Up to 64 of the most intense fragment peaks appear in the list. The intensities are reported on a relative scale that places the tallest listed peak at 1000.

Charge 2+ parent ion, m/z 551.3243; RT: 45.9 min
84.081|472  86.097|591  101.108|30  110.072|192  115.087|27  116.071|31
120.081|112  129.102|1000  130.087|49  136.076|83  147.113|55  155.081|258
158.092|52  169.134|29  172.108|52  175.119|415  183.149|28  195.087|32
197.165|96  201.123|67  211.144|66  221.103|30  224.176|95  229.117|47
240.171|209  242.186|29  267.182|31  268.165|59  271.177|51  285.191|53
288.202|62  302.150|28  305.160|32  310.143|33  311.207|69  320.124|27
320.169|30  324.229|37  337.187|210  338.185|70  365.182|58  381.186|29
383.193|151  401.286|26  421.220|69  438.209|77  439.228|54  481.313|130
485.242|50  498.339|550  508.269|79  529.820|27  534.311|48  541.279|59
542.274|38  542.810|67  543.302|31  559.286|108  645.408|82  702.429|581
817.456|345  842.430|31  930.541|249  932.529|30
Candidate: (+43.01)-KLDGFPLLR
Estimated confidence: 0.99
Modifications: carbamylation on the N-terminus
Explained intensity: 57%
Backbone bonds with an ion: 8 of 8
From protein: U2 small nuclear ribonucleoprotein A' (SNRPA1, P09661)
Species: Homo sapiens
Peaks accounted for:
84.081|472[immonium K-NH3]  86.097|591[immonium L/I]  101.108|30[immonium K]  110.072|192[unknown]  115.087|27[unknown]  116.071|31[unknown]
120.081|112[immonium F]  129.102|1000[unknown]  130.087|49[unknown]  136.076|83[unknown]  147.113|55[unknown]  155.081|258[unknown]
158.092|52[y(1)-NH3]  169.134|29[unknown]  172.108|52[b(1)]  175.119|415[y(1)]  183.149|28[int(PL-CO)]  195.087|32[unknown]
197.165|96[unknown]  201.123|67[int(LD-CO)]  211.144|66[int(PL)]  221.103|30[unknown]  224.176|95[unknown]  229.117|47[int(LD)]
240.171|209[unknown]  242.186|29[unknown]  267.182|31[b(2)-H2O]  268.165|59[b(2)-NH3]  271.177|51[y(2)-NH3]  285.191|53[b(2)]
288.202|62[y(2)]  302.150|28[int(GFP)]  305.160|32[unknown]  310.143|33[unknown]  311.207|69[unknown]  320.124|27[int(DGF)]
320.169|30[unknown]  324.229|37[int(PLL)]  337.187|210[unknown]  338.185|70[unknown]  365.182|58[unknown]  381.186|29[unknown]
383.193|151[b(3)-NH3]  401.286|26[y(3)]  421.220|69[unknown]  438.209|77[unknown]  439.228|54[b(4)-H2O]  481.313|130[y(4)-NH3]
485.242|50[unknown]  498.339|550[y(4)]  508.269|79[unknown]  529.820|27[unknown]  534.311|48[unknown]  541.279|59[unknown]
542.274|38[unknown]  542.810|67[precursor-NH3++]  543.302|31[unknown]  559.286|108[unknown]  645.408|82[y(5)]  702.429|581[y(6)]
817.456|345[y(7)]  842.430|31[unknown]  930.541|249[y(8)]  932.529|30[unknown]

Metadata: Derived from Homo sapiens. Recorded for this sample: material: lung tissue; clinical group: lung squamous cell carcinoma tumor; method: label-free LC-MS/MS, Q Exactive, basic reversed-phase fractionation; fraction: bRPLC fraction 07. Digest: trypsin. Fragmentation was done with HCD.